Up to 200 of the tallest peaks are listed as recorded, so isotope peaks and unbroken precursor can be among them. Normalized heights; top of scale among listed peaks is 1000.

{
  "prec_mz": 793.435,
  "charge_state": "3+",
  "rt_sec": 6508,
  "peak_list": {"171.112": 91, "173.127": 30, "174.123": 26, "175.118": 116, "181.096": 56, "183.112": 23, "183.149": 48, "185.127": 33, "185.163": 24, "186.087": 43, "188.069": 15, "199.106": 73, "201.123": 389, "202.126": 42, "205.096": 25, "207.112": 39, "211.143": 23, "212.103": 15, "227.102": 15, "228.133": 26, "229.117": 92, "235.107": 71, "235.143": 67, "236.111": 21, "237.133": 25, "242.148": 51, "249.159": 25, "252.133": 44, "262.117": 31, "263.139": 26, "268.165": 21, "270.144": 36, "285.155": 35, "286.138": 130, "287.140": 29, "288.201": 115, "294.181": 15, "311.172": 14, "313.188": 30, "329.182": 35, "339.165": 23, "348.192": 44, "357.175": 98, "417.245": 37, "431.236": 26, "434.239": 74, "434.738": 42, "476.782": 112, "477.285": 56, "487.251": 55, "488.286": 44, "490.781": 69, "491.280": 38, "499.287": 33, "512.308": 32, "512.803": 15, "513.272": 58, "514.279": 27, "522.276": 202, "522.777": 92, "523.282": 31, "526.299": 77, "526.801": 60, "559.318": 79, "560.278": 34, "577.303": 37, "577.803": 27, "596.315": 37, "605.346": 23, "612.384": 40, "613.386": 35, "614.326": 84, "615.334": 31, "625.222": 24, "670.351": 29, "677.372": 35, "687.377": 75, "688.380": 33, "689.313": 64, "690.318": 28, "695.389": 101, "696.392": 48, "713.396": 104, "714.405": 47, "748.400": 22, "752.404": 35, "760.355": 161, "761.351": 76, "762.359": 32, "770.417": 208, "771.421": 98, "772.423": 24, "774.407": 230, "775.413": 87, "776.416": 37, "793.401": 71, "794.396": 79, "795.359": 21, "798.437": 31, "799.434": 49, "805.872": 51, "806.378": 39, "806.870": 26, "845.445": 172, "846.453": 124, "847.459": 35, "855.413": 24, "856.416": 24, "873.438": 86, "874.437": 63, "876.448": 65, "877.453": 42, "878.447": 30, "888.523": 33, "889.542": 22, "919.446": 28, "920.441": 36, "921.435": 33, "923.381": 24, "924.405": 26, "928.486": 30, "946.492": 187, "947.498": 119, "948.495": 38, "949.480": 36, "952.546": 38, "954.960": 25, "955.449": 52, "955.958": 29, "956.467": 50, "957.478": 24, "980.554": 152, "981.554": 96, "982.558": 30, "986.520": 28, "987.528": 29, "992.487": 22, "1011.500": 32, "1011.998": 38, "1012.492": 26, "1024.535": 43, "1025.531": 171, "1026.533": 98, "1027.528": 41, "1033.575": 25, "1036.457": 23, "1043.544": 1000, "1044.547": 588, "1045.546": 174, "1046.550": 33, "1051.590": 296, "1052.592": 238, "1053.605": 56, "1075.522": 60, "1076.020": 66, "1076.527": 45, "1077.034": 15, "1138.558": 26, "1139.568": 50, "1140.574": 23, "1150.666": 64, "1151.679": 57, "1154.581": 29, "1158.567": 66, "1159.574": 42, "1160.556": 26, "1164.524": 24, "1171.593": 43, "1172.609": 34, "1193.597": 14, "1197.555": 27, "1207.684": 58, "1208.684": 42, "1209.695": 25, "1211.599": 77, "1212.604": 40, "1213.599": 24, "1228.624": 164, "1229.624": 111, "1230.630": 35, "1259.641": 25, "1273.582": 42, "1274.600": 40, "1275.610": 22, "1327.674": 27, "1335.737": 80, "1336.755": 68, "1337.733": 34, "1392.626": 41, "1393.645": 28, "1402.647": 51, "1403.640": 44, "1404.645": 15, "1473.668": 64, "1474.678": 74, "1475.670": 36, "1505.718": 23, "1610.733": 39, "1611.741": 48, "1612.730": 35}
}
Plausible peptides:
1. YVIHTVGPIAVGQPTASQAAELR | confident, 99%
Share of listed intensity explained: 64%
Protein match: ADP-ribose glycohydrolase MACROD1 (Macrod1, Q922B1)
Residues: 220-242
Measured neutral mass: 2377.283 Da
Residues the ladder does not order: Y1-V2, I3-T5
Annotated peaks: 171.11 internal AV; 173.13 internal TV-CO; 175.12 y1; 181.10 internal PT-H2O; 183.11 internal TV-H2O; 183.15 internal PI-CO; 185.13 internal IA; 186.09 internal GQ; 199.11 internal PT; 201.12 internal TV; 202.13 internal TV iso1; 211.14 internal PI; 228.13 internal AVG; 235.14 a2; 252.13 internal PTA-H2O; 263.14 b2; 268.17 internal GPI; 270.14 internal PTA; 285.16 internal VGQ; 288.20 y2; 357.18 internal PTAS; 417.25 y3; 434.24 b8++; 434.74 b8++ iso1; 488.29 y4; 490.78 b9++; 491.28 b9++ iso1; 513.27 y10-H2O++; 522.28 y10++; 522.78 y10++ iso1; 523.28 y10++ iso2; 526.30 b10++; 526.80 b10++ iso1; 559.32 y5; 577.30 y11-H2O++; 577.80 y11-H2O++ iso1; 596.32 b5-H2O; 614.33 b5; 615.33 b5 iso1; 670.35 y6-NH3; 687.38 y6; 688.38 y6 iso1; 695.39 b6-H2O; 696.39 b6-H2O iso1; 713.40 b6; 714.41 b6 iso1; 752.40 b7-H2O; 770.42 b7; 771.42 b7 iso1; 772.42 b7 iso2; 774.41 y7; 775.41 y7 iso1; 776.42 y7 iso2; 845.45 y8; 846.45 y8 iso1; 847.46 y8 iso2; 928.49 y9-H2O; 946.49 y9; 947.50 y9 iso1; 948.50 y9 iso2; 980.55 b9; 981.55 b9 iso1; 982.56 b9 iso2; 1025.53 y10-H2O; 1026.53 y10-H2O iso1; 1027.53 y10-H2O iso2; 1033.58 b10-H2O; 1043.54 y10; 1044.55 y10 iso1; 1045.55 y10 iso2; 1046.55 y10 iso3; 1051.59 b10; 1052.59 b10 iso1; 1150.67 b11; 1154.58 y11-NH3; 1171.59 y11; 1207.68 b12; 1208.68 b12 iso1; 1209.70 b12 iso2; 1211.60 y12-NH3; 1212.60 y12-NH3 iso1; 1213.60 y12-NH3 iso2; 1228.62 y12; 1229.62 y12 iso1; 1230.63 y12 iso2; 1335.74 b13

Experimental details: Sample source (organism): Mus musculus. Conditions of this sample: treatment: proximity labeling with Lamp1 bait. Proteolysis was carried out with trypsin. Fragment spectra were generated by HCD and measured on Q Exactive.